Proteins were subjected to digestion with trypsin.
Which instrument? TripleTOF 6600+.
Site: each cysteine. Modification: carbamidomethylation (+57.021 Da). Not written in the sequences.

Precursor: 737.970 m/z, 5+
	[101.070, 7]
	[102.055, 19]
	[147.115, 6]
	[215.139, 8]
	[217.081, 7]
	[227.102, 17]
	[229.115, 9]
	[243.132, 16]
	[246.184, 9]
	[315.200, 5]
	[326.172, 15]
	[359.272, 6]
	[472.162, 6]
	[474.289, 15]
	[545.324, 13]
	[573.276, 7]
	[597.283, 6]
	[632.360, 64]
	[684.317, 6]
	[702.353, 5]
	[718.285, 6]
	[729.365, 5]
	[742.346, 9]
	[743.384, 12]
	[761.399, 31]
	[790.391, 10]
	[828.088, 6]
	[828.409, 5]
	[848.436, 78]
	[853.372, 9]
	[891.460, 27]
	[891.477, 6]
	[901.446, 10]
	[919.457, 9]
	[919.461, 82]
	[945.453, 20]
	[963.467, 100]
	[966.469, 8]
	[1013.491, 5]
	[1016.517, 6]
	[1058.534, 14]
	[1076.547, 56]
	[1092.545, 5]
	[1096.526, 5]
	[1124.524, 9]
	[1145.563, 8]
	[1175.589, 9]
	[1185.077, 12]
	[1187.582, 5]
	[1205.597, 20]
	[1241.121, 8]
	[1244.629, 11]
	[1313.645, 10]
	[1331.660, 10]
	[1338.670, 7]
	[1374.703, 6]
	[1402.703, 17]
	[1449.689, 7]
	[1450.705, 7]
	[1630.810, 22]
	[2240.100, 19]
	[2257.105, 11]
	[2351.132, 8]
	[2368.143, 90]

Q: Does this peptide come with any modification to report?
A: No, none.

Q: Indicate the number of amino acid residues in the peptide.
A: Residues: 33.

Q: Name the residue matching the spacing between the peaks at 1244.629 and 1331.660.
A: The residue matching the gap of 87.031 is serine (S), residue mass 87.032.

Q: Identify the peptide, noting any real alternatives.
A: ERKDQYVPEVSALDLSHTNGQLELDSESADLVK, firm, 99%

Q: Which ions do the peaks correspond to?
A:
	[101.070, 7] [imm(Q)]
	[102.055, 19] [a1]
	[147.115, 6] [y1]
	[215.139, 8] [internal LE-CO]
	[217.081, 7] [internal SE]
	[227.102, 17] [internal PE]
	[229.115, 9] [?]
	[243.132, 16] [internal LE]
	[246.184, 9] [y2]
	[315.200, 5] [?]
	[326.172, 15] [internal VPE]
	[359.272, 6] [y3]
	[472.162, 6] [?]
	[474.289, 15] [y4]
	[545.324, 13] [y5]
	[573.276, 7] [b9++]
	[597.283, 6] [?]
	[632.360, 64] [y6]
	[684.317, 6] [?]
	[702.353, 5] [?]
	[718.285, 6] [?]
	[729.365, 5] [?]
	[742.346, 9] [?]
	[743.384, 12] [y7-H2O]
	[761.399, 31] [y7]
	[790.391, 10] [?]
	[828.088, 6] [?]
	[828.409, 5] [?]
	[848.436, 78] [y8]
	[853.372, 9] [?]
	[891.460, 27] [?]
	[891.477, 6] [?]
	[901.446, 10] [b7-H2O]
	[919.457, 9] [y17-H2O++]
	[919.461, 82] [b7]
	[945.453, 20] [y9-H2O]
	[963.467, 100] [y9]
	[966.469, 8] [?]
	[1013.491, 5] [?]
	[1016.517, 6] [b8]
	[1058.534, 14] [y10-H2O]
	[1076.547, 56] [y10]
	[1092.545, 5] [?]
	[1096.526, 5] [?]
	[1124.524, 9] [?]
	[1145.563, 8] [b9]
	[1175.589, 9] [b21-H2O++]
	[1185.077, 12] [?]
	[1187.582, 5] [y11-H2O]
	[1205.597, 20] [y11]
	[1241.121, 8] [b22++]
	[1244.629, 11] [b10]
	[1313.645, 10] [b11-H2O]
	[1331.660, 10] [b11]
	[1338.670, 7] [?]
	[1374.703, 6] [a12]
	[1402.703, 17] [b12]
	[1449.689, 7] [?]
	[1450.705, 7] [?]
	[1630.810, 22] [b14]
	[2240.100, 19] [b20]
	[2257.105, 11] [?]
	[2351.132, 8] [b21-NH3]
	[2368.143, 90] [b21]

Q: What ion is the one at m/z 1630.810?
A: The identity of the m/z 1630.810 peak is b14: the first 14 residues (ERKDQYVPEVSALD), charge 1+.

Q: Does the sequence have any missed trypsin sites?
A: 2, located after R2 and K3.

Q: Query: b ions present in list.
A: b7, b8, b9, b10, b11, b12, b14, b20, b21 and b22.

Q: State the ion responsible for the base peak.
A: mz=963.467; ion=y9; description=the last 9 residues (DSESADLVK), charge 1+